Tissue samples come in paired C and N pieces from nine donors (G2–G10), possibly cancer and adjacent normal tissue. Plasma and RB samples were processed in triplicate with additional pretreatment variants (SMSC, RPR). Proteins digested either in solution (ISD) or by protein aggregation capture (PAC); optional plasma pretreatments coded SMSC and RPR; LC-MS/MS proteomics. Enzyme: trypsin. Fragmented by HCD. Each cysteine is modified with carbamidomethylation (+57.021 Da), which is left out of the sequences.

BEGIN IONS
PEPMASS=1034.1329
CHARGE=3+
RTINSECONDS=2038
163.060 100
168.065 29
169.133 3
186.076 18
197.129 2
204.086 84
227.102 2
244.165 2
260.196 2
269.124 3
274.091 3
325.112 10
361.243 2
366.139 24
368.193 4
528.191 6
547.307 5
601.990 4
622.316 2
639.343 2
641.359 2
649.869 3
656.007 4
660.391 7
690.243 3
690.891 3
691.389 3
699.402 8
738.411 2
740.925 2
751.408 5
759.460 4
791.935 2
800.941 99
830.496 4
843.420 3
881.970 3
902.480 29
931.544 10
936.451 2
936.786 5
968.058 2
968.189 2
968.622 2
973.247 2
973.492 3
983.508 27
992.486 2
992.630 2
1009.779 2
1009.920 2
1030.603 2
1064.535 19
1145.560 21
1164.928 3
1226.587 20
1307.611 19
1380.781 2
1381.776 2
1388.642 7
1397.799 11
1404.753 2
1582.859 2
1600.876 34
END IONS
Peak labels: [(260.196, "y2"), (361.243, "y3"), (547.307, "y5"), (660.391, "y6"), (759.460, "y7"), (830.496, "y8"), (931.544, "y9"), (1030.603, "y10"), (649.869, "y13++"), (197.129, "b2"), (368.193, "b4"), (639.343, "b7"), (738.411, "b8"), (641.359, "y13-NH3++"), (622.316, "b7-NH3"), (169.133, "a2"), (168.065, "oxonium HexNAc-2H2O"), (186.076, "oxonium HexNAc-H2O"), (204.086, "oxonium HexNAc"), (366.139, "oxonium HexHexNAc"), (528.191, "oxonium Hex2HexNAc"), (601.990, "Y2+++"), (656.007, "Y3+++"), (699.402, "Y0++"), (800.941, "Y1++"), (902.480, "Y2++"), (983.508, "Y3++"), (1064.535, "Y4++"), (1145.560, "Y5++"), (1397.799, "Y0"), (1600.876, "Y1"), (269.124, "PGN internal")]
Peptide matches:
- VPGNVTAVLGETLK plus an N-glycan near 1703 Da; its composition is open - highly likely, 90%